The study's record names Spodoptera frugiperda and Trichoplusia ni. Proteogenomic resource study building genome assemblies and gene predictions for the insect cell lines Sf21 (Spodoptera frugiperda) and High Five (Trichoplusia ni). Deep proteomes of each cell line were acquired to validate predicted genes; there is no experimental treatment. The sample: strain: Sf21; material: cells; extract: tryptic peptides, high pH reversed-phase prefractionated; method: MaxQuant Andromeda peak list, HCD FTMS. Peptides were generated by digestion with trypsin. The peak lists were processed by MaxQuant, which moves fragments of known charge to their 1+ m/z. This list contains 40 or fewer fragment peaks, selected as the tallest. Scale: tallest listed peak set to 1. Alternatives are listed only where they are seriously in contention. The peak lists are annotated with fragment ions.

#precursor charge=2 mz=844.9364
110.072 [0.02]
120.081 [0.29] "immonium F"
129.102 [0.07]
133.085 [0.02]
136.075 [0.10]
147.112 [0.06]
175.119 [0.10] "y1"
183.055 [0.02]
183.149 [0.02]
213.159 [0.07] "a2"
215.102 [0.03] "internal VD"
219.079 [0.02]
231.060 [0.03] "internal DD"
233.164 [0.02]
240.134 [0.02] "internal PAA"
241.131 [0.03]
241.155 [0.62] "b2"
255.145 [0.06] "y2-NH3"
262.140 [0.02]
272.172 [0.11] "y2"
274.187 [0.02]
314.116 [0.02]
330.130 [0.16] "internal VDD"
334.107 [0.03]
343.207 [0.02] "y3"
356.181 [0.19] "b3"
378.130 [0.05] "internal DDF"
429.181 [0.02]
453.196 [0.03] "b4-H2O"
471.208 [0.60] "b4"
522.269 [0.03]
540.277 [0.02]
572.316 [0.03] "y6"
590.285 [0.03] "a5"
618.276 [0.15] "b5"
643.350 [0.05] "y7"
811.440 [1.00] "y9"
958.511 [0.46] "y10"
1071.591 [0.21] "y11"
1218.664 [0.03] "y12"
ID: [Formyl]-LVDDFLFPAAGATAPR (90%)
Chemical formula: C78H117N19O23; Monoisotopic mass: 1687.8570 Da; Bond coverage: 11 of 15; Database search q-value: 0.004; Protein: non-specific serine/threonine protein kinase (LOC118272058, A0A2H1VPW2); Protein positions: 444-459; Organism: Spodoptera frugiperda; Precursor neutral mass: 1687.858 Da; Residues whose order the peaks leave open: L1-V2, P8-A9, G11-T13